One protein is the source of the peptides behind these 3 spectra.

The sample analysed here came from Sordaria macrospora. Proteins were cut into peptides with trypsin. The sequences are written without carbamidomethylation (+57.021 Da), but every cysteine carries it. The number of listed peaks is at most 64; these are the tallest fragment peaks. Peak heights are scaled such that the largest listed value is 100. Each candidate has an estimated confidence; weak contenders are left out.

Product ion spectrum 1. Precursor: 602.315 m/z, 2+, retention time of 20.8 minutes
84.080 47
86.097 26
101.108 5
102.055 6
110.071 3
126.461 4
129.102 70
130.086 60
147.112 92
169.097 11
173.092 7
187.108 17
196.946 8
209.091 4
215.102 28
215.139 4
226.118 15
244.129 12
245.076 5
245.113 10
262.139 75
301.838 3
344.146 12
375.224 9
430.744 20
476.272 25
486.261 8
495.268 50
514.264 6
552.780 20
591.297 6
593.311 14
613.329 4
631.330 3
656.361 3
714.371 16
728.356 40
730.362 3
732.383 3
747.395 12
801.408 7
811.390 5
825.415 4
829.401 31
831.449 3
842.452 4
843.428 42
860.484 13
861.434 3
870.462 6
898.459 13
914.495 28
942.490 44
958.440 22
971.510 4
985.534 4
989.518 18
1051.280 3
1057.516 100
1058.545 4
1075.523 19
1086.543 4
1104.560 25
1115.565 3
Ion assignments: 147.112 (y1); 262.139 (y2); 375.224 (y3); 476.272 (y4); 591.297 (y5); 747.395 (y6); 860.484 (y7); 430.744 (y7²⁺); 989.518 (y8); 495.268 (y8²⁺); 1104.560 (y9); 552.780 (y9²⁺); 215.102 (b2); 344.146 (b3); 613.329 (b5); 728.356 (b6); 829.401 (b7); 942.490 (b8); 1057.516 (b9); 129.102 (y1-H2O); 130.086 (y1-NH3); 244.129 (y2-H2O); 245.113 (y2-NH3); 730.362 (y6-NH3); 971.510 (y8-H2O); 486.261 (y8-H2O²⁺); 1086.543 (y9-H2O); 811.390 (b7-H2O); 187.108 (a2); 801.408 (a7); 914.495 (a8); 593.311 (precursor-H2O²⁺); 215.139 (internal-TL); 245.076 (internal-DE); 514.264 (internal-DELR); 84.080 (imm K-NH3); 86.097 (imm L/I); 101.108 (imm K); 102.055 (imm E)
Match: VDELRDTLDK [very high, 99%]

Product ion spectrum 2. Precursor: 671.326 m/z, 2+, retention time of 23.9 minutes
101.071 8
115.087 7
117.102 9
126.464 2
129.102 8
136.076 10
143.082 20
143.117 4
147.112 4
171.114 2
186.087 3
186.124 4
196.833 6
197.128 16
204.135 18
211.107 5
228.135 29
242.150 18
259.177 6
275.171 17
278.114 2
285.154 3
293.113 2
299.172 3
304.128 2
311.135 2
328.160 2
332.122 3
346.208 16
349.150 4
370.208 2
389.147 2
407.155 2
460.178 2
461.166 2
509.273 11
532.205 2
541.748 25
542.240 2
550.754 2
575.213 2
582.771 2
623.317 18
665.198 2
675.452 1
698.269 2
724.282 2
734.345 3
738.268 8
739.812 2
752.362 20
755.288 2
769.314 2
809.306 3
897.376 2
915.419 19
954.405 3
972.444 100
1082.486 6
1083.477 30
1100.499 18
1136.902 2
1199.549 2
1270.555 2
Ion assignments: 147.112 (y1); 204.135 (y2); 275.171 (y3); 346.208 (y4); 509.273 (y5); 623.317 (y6); 752.362 (y7); 915.419 (y8); 972.444 (y9); 1100.499 (y10); 550.754 (y10²⁺); 143.082 (b2); 242.150 (b3); 370.208 (b4); 129.102 (y1-H2O); 186.124 (y2-H2O); 734.345 (y7-H2O); 1082.486 (y10-H2O); 1083.477 (y10-NH3); 541.748 (y10-H2O²⁺); 542.240 (y10-NH3²⁺); 115.087 (a2); 143.117 (internal-AV-CO); 171.114 (internal-AV); 186.087 (internal-QG); 228.135 (internal-VQ); 278.114 (internal-NY); 285.154 (internal-VQG); 293.113 (internal-YE); 299.172 (internal-AVQ); 349.150 (internal-QGY); 389.147 (internal-YEN-H2O); 407.155 (internal-YEN); 101.071 (imm Q); 136.076 (imm Y)
Match: AAVQGYENYAAGK [very high, 99%]

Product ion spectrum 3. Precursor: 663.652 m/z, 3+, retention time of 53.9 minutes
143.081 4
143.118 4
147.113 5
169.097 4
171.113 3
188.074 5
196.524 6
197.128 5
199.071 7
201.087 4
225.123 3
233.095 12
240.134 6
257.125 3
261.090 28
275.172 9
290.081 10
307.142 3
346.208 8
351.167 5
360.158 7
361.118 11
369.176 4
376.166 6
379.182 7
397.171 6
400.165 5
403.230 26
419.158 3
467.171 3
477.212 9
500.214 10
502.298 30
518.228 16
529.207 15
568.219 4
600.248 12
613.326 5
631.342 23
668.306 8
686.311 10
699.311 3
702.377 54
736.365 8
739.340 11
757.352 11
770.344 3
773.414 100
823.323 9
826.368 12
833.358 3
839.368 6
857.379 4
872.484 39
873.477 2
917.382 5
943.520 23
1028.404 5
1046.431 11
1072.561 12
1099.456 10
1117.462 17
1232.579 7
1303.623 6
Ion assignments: 147.113 (y1); 275.172 (y3); 346.208 (y4); 403.230 (y5); 502.298 (y6); 631.342 (y7); 702.377 (y8); 773.414 (y9); 872.484 (y10); 943.520 (y11); 1072.561 (y12); 1232.579 (y13); 1303.623 (y14); 736.365 (y16²⁺); 261.090 (b2); 360.158 (b3); 518.228 (b5); 686.311 (b7); 757.352 (b8); 917.382 (b9); 1046.431 (b10); 1117.462 (b11); 613.326 (y7-H2O); 500.214 (b5-H2O); 668.306 (b7-H2O); 739.340 (b8-H2O); 1028.404 (b10-H2O); 1099.456 (b11-H2O); 233.095 (a2); 143.081 (internal-AA); 143.118 (internal-AV-CO); 169.097 (internal-PA); 171.113 (internal-AV); 201.087 (internal-EA); 240.134 (internal-PAA); 257.125 (internal-GAGA); 290.081 (internal-CE); 361.118 (internal-ACE); 400.165 (internal-PAAC); 529.207 (internal-PAACE); 600.248 (internal-PAACEA)
Match: MEVGTPAACEAVAAEVGAGAK [very high, 99%]

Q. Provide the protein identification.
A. Glucosidase 2 subunit beta (SMACR_03320, A0A8S9A274).

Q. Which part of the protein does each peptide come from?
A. VDELRDTLDK (248-257), AAVQGYENYAAGK (294-306), MEVGTPAACEAVAAEVGAGAK (544-564).

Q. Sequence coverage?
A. 44 of 569 residues; coverage 8%.